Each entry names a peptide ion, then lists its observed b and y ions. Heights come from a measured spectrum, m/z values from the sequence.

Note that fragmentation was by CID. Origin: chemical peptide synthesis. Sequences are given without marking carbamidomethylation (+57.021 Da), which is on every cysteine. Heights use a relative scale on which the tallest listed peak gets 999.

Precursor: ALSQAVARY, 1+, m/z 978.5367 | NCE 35
338.182 20 y2
400.219 60 b4
409.219 70 y3
471.256 220 b5
508.288 60 y4
570.325 170 b6
579.325 120 y5
641.362 90 b7
707.383 110 y6
794.416 100 y7
797.463 999 b8
907.500 30 y8

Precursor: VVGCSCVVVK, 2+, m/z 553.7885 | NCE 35
199.144 120 b2
246.181 30 y2
256.166 20 b3
345.250 40 y3
416.196 50 b4
444.318 20 y4
454.720 120 y8++
504.254 150 y9++
604.349 40 y5
691.381 150 y6
762.327 70 b7
851.411 70 y7
861.396 70 b8
908.433 999 y8
960.464 80 b9
1007.501 10 y9

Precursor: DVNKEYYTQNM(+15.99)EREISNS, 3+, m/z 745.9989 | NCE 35
307.125 50 y3
507.232 10 b8++
548.240 10 y9++
571.262 20 b9++
586.283 10 b5
612.270 10 y10++
662.794 40 y11++
701.801 40 b11++
705.353 110 y6
766.322 20 b12++
834.395 10 y7
844.373 70 b13++
908.894 200 b14++
912.410 50 b7
965.436 999 b15++
1008.952 420 b16++
1011.447 30 y16++
1013.457 10 b8
1065.974 90 b17++
1095.474 10 y9
1141.516 10 b9

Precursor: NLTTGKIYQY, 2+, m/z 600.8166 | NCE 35
182.081 210 y1
228.134 390 b2
308.177 20 b6++
310.140 529 y2
329.182 150 b3
357.695 20 y5++
430.230 90 b4
436.729 20 y7++
446.250 20 b8++
473.203 120 y3
487.251 190 b5
510.280 999 b9++
543.795 40 y9++
586.287 100 y4
615.346 80 b6
714.382 20 y5
728.430 200 b7
771.404 230 y6
872.451 480 y7
891.493 619 b8
973.499 899 y8
1019.552 589 b9

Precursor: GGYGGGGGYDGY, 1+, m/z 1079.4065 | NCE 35
335.135 20 b4
354.130 20 y3
392.156 50 b5
449.178 80 b6
506.199 10 b7
517.193 50 y4
563.221 80 b8
574.214 50 y5
631.236 200 y6
688.257 330 y7
726.284 190 b9
745.279 260 y8
802.300 669 y9
841.311 999 b10
898.333 509 b11
965.364 539 y10
1022.385 40 y11

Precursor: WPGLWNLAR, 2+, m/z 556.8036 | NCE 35
175.119 60 y1
246.156 140 y2
284.139 90 b2
330.185 20 y5++
341.161 60 b3
359.240 140 y3
415.238 10 y7++
454.245 130 b4
463.764 999 y8++
473.283 779 y4
640.324 30 b5
659.362 440 y5
754.367 20 b6
772.446 190 y6
829.468 549 y7
867.451 20 b7
926.521 260 y8
938.488 30 b8

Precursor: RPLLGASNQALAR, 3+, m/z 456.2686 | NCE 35
175.119 125 y1
184.126 21 b3++
215.642 83 y4++
240.668 21 b4++
246.156 270 y2
254.161 83 b2
279.672 104 y5++
304.698 291 b6++
336.693 312 y6++
348.214 416 b7++
359.240 749 y3
367.245 104 b3
380.209 208 y7++
405.235 354 b8++
415.728 62 y8++
430.277 999 y4
444.238 791 y9++
469.264 770 b9++
480.329 187 b4
500.780 208 y10++
504.783 416 b10++
537.351 125 b5
557.322 83 y11++
558.336 375 y5
561.325 354 b11++
596.844 187 b12++
608.388 250 b6
672.379 250 y6
695.420 208 b7
759.411 62 y7
809.463 62 b8

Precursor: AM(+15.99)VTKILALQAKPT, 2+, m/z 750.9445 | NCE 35
217.118 120 y2
219.080 20 b2
318.148 50 b3
345.213 90 y3
387.233 30 b7++
416.250 60 y4
419.196 80 b4
421.261 20 y8++
422.752 20 b8++
477.803 10 y9++
479.294 40 b9++
541.850 30 y10++
543.323 130 b10++
544.309 220 y5
547.291 80 b5
578.842 210 b11++
592.374 70 y11++
641.908 320 y12++
642.889 190 b12++
657.393 190 y6
660.375 240 b6
691.415 999 b13++
715.426 70 y13++
728.430 300 y7
773.459 370 b7
841.514 230 y8
844.496 370 b8
954.598 260 y9
957.580 669 b9
1082.693 110 y10
1085.639 450 b10
1156.676 769 b11
1183.741 110 y11
1282.809 60 y12
1284.771 759 b12

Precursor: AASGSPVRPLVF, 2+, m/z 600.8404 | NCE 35
230.114 10 b3
265.155 40 y2
374.167 140 b5
414.261 30 y7++
468.767 60 b10++
475.292 260 y4
518.301 999 b11++
529.803 100 y10++
565.322 20 y11++
570.288 40 b7
631.393 80 y5
726.389 270 b8
730.461 10 y6
827.514 480 y7
914.546 40 y8
936.526 80 b10
971.567 30 y9
1035.595 120 b11
1058.599 40 y10